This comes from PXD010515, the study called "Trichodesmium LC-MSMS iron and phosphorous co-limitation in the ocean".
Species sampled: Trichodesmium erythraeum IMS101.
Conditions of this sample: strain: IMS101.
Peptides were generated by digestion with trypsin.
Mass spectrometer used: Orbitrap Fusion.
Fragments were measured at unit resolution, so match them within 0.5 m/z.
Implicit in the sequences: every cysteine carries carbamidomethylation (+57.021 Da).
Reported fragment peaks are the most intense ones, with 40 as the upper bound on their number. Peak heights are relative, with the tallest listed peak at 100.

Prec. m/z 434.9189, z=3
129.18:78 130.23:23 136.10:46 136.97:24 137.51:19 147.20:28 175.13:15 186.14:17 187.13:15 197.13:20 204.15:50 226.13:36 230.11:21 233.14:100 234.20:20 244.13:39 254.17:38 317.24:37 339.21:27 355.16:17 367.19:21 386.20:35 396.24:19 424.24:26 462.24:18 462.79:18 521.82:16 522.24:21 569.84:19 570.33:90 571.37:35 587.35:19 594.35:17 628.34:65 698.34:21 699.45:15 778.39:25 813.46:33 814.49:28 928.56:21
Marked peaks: [(233.14, "a2"), (570.33, "y6"), (129.18, "y1-H2O"), (204.15, "y2"), (317.24, "y3"), (386.20, "y11^3"), (571.37, "y6 iso1"), (813.46, "y8"), (147.20, "y1"), (522.24, "y10^2"), (367.19, "b6^2"), (698.34, "y7"), (587.35, "b5-H2O"), (462.24, "a4 or y9-H2O^2"), (186.14, "y2-H2O")]
Rank 1: FLTQDKPGVIGK 0.99
Mods: none | Theoretical neutral mass: 1301.7343 Da | Share of listed intensity explained: 49% | Bonds covered: 8 of 11 | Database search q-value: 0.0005 | Source protein: Homoserine dehydrogenase (Tery_4567, Q10W31) | Observed mass: 1301.735 Da | Order taken from the database: T3-Q4, P7-V9